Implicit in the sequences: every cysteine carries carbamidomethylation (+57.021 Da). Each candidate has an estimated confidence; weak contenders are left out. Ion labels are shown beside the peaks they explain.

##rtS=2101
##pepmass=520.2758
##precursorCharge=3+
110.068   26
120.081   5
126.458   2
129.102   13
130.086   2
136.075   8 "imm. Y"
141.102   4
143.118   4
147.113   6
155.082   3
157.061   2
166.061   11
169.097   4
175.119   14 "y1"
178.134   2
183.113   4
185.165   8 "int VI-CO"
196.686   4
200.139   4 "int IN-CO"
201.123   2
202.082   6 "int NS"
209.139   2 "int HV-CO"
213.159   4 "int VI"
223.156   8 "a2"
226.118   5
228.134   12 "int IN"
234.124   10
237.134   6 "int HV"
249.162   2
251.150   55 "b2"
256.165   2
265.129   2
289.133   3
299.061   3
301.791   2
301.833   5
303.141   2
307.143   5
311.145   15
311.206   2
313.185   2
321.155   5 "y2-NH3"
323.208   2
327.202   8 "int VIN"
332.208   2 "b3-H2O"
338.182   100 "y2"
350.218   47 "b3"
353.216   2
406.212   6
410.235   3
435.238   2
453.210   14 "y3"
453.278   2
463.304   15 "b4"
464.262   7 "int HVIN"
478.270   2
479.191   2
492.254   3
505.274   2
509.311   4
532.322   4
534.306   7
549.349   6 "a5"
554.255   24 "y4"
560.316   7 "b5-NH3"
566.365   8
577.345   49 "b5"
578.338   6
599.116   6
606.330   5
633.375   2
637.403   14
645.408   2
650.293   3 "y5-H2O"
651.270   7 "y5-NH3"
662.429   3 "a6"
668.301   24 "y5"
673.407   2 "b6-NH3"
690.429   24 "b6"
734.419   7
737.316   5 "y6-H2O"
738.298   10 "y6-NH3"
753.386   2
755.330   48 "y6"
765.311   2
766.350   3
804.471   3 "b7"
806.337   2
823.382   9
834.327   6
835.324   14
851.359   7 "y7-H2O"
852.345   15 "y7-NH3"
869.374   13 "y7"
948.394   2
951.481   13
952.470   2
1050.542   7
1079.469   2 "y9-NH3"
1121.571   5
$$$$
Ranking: {"LHVINLNSNTDYR": "90%"}
Elemental formula: C67H107N21O22; Calculated mass: 1557.7900 Da; Precursor mass error: +10.0 ppm; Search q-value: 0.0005

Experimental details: The sample was sourced from Sordaria macrospora. Sample conditions: strain: R19027 (wild type); genotype: wild type; genome: PRJNA391581; material: mycelium; time: 7 days; medium: BMM liquid medium; method: trypsin digestion, pH 8. The protease used was trypsin.